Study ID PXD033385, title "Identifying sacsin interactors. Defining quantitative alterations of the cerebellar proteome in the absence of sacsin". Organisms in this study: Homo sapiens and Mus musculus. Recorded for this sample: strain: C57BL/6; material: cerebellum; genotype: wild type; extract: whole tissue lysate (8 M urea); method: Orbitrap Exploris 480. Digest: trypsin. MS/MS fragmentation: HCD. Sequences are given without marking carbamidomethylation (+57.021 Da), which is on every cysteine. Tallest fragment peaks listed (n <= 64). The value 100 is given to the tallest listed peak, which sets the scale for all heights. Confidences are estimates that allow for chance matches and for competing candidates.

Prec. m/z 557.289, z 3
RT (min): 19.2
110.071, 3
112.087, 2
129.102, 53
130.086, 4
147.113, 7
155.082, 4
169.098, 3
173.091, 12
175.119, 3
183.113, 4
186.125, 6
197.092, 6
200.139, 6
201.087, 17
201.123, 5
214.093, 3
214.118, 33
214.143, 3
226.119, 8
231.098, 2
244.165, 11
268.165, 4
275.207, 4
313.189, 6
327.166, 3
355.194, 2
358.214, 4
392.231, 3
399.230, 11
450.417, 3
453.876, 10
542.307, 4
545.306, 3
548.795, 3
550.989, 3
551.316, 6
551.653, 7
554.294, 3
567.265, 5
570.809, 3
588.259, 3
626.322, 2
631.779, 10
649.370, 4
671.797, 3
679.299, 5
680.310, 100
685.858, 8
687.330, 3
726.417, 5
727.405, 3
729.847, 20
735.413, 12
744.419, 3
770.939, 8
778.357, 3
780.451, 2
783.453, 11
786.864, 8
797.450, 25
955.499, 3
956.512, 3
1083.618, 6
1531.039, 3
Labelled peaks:
m/z 129.102: y1-H2O
m/z 130.086: y1-NH3
m/z 147.113: y1
m/z 173.091: a2
m/z 201.087: b2
m/z 275.207: y2
m/z 392.231: y6^2
m/z 542.307: y9^2
m/z 570.809: y10^2
m/z 626.322: y11-H2O^2
m/z 685.858: y12^2
m/z 783.453: y6
m/z 955.499: y8
Candidate peptides:
1. AEVTEGKGDPQPWKK	0.90
Modifications: none
Share of listed intensity explained: 25%
From protein: G protein-regulated inducer of neurite outgrowth 1 (Gprin1, Q3UNH4)
Residues: 452-466
Protein's organism: Mus musculus
Residues whose order the peaks leave open: A1-E2, T4-E5, G8-D9, P10-W13